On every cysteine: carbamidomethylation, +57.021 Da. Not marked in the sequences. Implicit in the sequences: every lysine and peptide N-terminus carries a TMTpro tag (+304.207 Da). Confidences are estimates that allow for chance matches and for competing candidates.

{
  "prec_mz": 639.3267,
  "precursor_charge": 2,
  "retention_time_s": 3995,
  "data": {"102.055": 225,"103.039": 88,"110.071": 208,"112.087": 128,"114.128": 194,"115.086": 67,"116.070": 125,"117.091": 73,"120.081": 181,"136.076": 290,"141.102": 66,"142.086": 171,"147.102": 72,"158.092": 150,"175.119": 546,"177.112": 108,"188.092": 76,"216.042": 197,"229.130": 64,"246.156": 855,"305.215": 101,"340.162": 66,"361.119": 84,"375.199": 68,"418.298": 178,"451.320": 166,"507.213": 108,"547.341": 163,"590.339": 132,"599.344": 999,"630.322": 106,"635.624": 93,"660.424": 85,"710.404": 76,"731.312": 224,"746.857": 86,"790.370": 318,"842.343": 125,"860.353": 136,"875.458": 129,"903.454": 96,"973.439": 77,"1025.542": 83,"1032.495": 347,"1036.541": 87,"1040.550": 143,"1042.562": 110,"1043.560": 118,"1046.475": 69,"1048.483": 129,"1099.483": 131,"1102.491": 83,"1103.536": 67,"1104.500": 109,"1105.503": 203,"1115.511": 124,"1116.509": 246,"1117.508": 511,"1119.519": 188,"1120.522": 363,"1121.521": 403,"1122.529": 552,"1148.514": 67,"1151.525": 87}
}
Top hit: IEY[Phospho]IEAR - 0.99
Modified residues: phosphorylation on Y3
Monoisotopic mass: 1276.6389 Da
Precursor mass error: -0.0 ppm
Explained intensity: 40%
Backbone bonds with an ion: 6 of 6
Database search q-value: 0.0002
Protein match: Protein BRICK1 (BRK1, Q8WUW1)
Precursor neutral mass: 1276.639 Da
Residues whose order the peaks leave open: none
Interpreted peaks:
y2+: 246.156
y1+: 175.119
b5+: 1032.495
b3+: 790.370
Imm-Y: 136.076
Imm-E: 102.055
y5+: 731.312
Imm-Y(ph): 216.042
b1+: 418.298
b2+: 547.341
y1-NH3+: 158.092
y6+: 860.353
prec-H3PO4++: 590.339
a4+: 875.458
Imm-R-NH3: 112.087
y6-H2O+: 842.343
prec-H2O++: 630.322
tag ion: 305.215
b4+: 903.454
y3+: 375.199
b6+: 1103.536
y2-NH3+: 229.130

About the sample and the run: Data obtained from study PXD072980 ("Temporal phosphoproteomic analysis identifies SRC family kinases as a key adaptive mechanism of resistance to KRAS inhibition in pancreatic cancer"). Sample from Homo sapiens. Sample conditions: material: pancreatic cancer cells. Enzymatic digestion was performed using trypsin. MS instrument: Orbitrap Exploris 480 | fragmentation: HCD.